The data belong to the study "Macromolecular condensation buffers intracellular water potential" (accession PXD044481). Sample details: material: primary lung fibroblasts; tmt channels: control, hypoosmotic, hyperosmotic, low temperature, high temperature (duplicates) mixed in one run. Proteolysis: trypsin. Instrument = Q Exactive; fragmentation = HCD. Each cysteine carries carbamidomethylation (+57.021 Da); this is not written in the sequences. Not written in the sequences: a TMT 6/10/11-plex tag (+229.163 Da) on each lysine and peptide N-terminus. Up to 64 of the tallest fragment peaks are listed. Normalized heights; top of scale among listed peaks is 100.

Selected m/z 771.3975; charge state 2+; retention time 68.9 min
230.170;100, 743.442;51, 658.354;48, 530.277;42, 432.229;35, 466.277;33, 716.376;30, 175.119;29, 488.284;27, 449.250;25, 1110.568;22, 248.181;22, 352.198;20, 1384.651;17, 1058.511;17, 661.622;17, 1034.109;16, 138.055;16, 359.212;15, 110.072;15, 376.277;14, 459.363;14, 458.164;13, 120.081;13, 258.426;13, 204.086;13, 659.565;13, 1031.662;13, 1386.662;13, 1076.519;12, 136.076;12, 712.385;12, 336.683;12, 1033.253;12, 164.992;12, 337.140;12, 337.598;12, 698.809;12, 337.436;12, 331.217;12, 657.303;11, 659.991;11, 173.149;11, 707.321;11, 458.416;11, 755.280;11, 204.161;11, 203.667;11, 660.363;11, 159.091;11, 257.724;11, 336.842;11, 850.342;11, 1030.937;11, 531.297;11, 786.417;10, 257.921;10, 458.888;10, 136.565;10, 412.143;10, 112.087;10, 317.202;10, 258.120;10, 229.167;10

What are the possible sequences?
- SDVGQWSSPPPR (confidence 0.99)

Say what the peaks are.
- 112.087: immonium R-NH3
- 159.091: immonium W
- 175.119: y1
- 230.170: tag ion
- 317.202: b1
- 352.198: y3-NH3
- 432.229: b2
- 449.250: y4-NH3
- 466.277: y4
- 531.297: b3
- 716.376: b5
- 1058.511: b8-H2O
- 1076.519: b8
- 1110.568: y10

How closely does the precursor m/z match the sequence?
Taking 771.3991 as the calculated m/z, the error equals -2.1 ppm.

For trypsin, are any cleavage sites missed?
Zero missed sites.

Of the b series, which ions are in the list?
b1, b2, b3, b5 and b8.